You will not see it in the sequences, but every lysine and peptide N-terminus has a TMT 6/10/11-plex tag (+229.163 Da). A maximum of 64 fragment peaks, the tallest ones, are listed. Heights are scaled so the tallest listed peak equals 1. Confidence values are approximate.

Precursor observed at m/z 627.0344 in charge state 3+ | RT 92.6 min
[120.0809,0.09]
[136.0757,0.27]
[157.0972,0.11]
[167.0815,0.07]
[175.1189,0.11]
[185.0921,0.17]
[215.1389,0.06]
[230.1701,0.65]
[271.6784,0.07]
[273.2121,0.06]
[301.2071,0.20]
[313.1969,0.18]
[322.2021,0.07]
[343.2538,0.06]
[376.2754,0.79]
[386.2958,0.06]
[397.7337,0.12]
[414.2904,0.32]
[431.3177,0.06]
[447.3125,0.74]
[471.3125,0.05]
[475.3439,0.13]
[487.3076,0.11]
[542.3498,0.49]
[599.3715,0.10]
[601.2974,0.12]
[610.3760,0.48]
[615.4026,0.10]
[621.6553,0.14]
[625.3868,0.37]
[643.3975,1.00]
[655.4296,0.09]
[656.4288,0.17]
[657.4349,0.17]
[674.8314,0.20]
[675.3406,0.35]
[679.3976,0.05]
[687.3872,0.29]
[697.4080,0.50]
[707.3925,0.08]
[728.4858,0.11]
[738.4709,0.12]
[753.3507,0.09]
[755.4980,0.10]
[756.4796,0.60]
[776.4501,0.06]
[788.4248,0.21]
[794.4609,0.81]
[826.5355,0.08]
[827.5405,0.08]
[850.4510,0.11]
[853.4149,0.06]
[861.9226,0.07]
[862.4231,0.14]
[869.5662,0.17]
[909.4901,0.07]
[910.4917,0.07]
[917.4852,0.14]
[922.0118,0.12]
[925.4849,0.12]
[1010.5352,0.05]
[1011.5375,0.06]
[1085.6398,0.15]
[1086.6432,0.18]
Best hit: AIQTLLTDPSYAK 99%
Modified residues: only the fixed ones
Chemical formula: C80[13C]8H145N17[15N]2O25
Calculated monoisotopic mass: 1878.0868 Da
Precursor mass error: -2.9 ppm
Bonds covered: 12 of 12
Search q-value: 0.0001
What each peak is: [(376.2754, "y1"), (447.3125, "y2"), (610.3760, "y3"), (697.4080, "y4"), (794.4609, "y5"), (397.7337, "y5^2"), (909.4901, "y6"), (1010.5352, "y7"), (301.2071, "b1"), (414.2904, "b2"), (542.3498, "b3"), (643.3975, "b4"), (756.4796, "b5"), (869.5662, "b6"), (1085.6398, "b8"), (679.3976, "y4-H2O"), (776.4501, "y5-H2O"), (625.3868, "b4-H2O"), (738.4709, "b5-H2O"), (273.2121, "a1"), (386.2958, "a2"), (615.4026, "a4"), (728.4858, "a5"), (157.0972, "int PS-CO"), (167.0815, "int PS-H2O"), (185.0921, "int PS"), (215.1389, "int TL"), (136.0757, "imm. Y"), (230.1701, "intact tag"), (910.4917, "y6 M+1"), (1011.5375, "y7 M+1"), (1086.6432, "b8 M+1")]

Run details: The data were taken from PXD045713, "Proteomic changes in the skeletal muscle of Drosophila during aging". The analysed material came from Drosophila melanogaster. Recorded for this sample: run type: fraction series; strain: w1118; material: thorax (skeletal muscle), male; mixed conditions: age 1 week and 8 weeks; fraction: 6. The proteins had been digested by trypsin. Fragment spectra were generated by HCD and measured on Orbitrap Fusion.